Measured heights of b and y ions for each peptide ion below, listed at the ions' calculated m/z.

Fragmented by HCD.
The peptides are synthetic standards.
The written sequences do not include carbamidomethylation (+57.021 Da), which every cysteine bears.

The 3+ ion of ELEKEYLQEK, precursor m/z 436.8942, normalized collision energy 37
147.113 100 = y1
243.134 4 = b2
259.153 11 = y4++
276.155 43 = y2
372.177 4 = b3
404.214 35 = y3
469.253 5 = y7++
500.271 8 = b4
517.298 60 = y4
680.361 22 = y5
792.377 8 = b6
809.404 21 = y6

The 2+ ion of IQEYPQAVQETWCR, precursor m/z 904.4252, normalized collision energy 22
175.119 4 = y1
242.150 33 = b2
335.150 6 = y2
371.193 45 = b3
521.229 8 = y3
534.256 57 = b4
622.277 9 = y4
631.309 2 = b5
637.801 26 = y10++
719.333 22 = y11++
751.319 10 = y5
759.367 6 = b6
783.854 13 = y12++
830.404 9 = b7
847.883 11 = y13++
879.378 33 = y6
929.473 19 = b8
978.446 15 = y7
1049.483 10 = y8
1057.531 5 = b9
1177.542 4 = y9
1186.574 5 = b10
1274.595 100 = y10
1287.622 3 = b11
1437.658 10 = y11
1473.701 1 = b12
1566.701 9 = y12
1633.732 1 = b13

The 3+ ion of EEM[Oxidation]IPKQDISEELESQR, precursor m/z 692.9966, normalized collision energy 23
175.119 9 = y1
259.092 13 = b2
303.178 10 = y2
316.672 6 = y5++
381.193 3 = y6++
390.210 52 = y3
406.128 26 = b3
436.713 3 = b7++
445.714 4 = y7++
489.230 14 = y8++
494.226 12 = b8++
519.252 83 = y4
545.772 1 = y9++
550.768 8 = b9++
594.284 8 = b10++
603.286 1 = y10++
616.265 1 = b5
632.336 68 = y5
658.806 8 = b11++
723.327 21 = b12++
731.363 4 = y12++
744.360 3 = b6
761.379 54 = y6
779.889 100 = y13++
836.431 13 = y14++
844.390 2 = b14++
872.418 4 = b7
890.421 28 = y7
909.949 16 = y15++
977.453 62 = y8
987.445 17 = b8
1090.537 3 = y9
1100.529 10 = b9
1187.561 3 = b10
1205.564 1 = y10
1316.604 2 = b11
1333.623 2 = y11
1445.646 3 = b12
1558.730 1 = b13
1558.771 1 = y13

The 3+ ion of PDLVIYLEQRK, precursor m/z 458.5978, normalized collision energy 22
147.113 20 = y1
213.087 27 = b2
326.171 14 = b3
337.203 9 = y5++
418.735 12 = y6++
425.239 21 = b4
431.272 7 = y3
475.277 22 = y7++
524.811 30 = y8++
538.324 19 = b5
560.315 37 = y4
581.353 69 = y9++
614.340 10 = b10++
638.867 100 = y10++
673.399 18 = y5
701.387 17 = b6
836.462 11 = y6

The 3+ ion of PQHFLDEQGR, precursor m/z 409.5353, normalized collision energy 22
175.119 5 = y1
226.119 4 = b2
232.140 16 = y2
255.627 23 = b4++
302.638 7 = y5++
312.169 25 = b5++
359.180 9 = y6++
360.199 36 = y3
363.178 33 = b3
369.682 55 = b6++
432.714 8 = y7++
434.203 18 = b7++
489.242 34 = y4
510.246 40 = b4
565.273 6 = y9++
604.269 100 = y5
623.330 6 = b5
717.353 14 = y6
738.357 5 = b6
864.421 5 = y7

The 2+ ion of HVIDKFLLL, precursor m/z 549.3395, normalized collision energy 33
132.102 17 = y1
237.135 100 = b2
245.186 37 = y2
350.219 14 = b3
370.708 15 = b6++
427.250 60 = b7++
465.246 22 = b4
483.792 20 = b8++
593.341 22 = b5
740.409 25 = b6
748.460 7 = y6
853.493 32 = b7
861.544 20 = y7

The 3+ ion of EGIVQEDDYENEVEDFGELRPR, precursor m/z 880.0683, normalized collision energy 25
175.119 1 = y1
187.071 18 = b2
271.182 1 = y4++
272.172 1 = y2
300.155 47 = b3
364.214 1 = y6++
399.224 14 = b4
437.748 4 = y7++
495.262 2 = y8++
527.282 6 = b5
541.357 2 = y4
559.783 3 = y9++
609.317 4 = y10++
656.325 4 = b6
673.839 2 = y11++
730.860 8 = y12++
771.352 1 = b7
795.381 12 = y13++
874.489 8 = y7
876.913 16 = y14++
886.379 1 = b8
934.427 18 = y15++
989.516 1 = y8
991.940 45 = y16++
1049.442 1 = b9
1056.461 99 = y17++
1120.491 100 = y18++
1170.025 55 = y19++
1226.567 2 = y20++
1255.078 1 = y21++

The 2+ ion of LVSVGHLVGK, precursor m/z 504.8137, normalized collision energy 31
147.113 14 = y1
204.134 13 = y2
213.160 37 = b2
300.192 9 = b3
303.203 4 = y3
305.687 2 = y6++
355.221 3 = y7++
398.737 32 = y8++
416.287 5 = y4
448.272 18 = y9++
553.346 5 = y5
593.341 19 = b6
610.367 24 = y6
706.425 4 = b7
709.436 12 = y7
796.468 100 = y8
805.493 3 = b8
895.536 7 = y9

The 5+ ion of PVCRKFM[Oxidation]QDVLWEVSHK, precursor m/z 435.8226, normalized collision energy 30
147.113 24 = y1
197.128 24 = b2
235.640 5 = y4++
284.172 54 = y2
300.164 8 = y7+++
357.159 4 = b3
371.204 89 = y3
393.201 7 = y6++
393.520 51 = b9+++
394.715 6 = b6++
470.272 92 = y4
513.260 5 = b4
532.262 15 = b8++
589.776 100 = b9++
599.315 88 = y5
631.311 18 = b15+++
639.310 97 = b10++
641.355 6 = b5
695.852 33 = b11++
785.394 26 = y6

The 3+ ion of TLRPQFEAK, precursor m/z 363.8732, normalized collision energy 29
147.113 33 = y1
186.124 8 = b3++
215.139 5 = b2
218.150 36 = y2
298.679 3 = b5++
347.193 4 = y3
360.190 3 = y6++
371.240 4 = b3
438.240 62 = y7++
494.261 9 = y4
494.782 100 = y8++
596.352 6 = b5
719.372 10 = y6
743.420 5 = b6

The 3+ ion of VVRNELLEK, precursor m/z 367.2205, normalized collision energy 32
147.113 100 = y1
178.126 1 = b3++
195.123 1 = y3++
199.144 9 = b2
235.148 1 = b4++
276.155 52 = y2
299.669 5 = b5++
355.245 11 = b3
389.239 44 = y3
451.259 22 = y7++
469.288 24 = b4
500.793 48 = y8++
502.324 11 = y4
598.331 68 = b5
631.366 2 = y5
711.415 10 = b6
745.409 2 = y6
824.499 1 = b7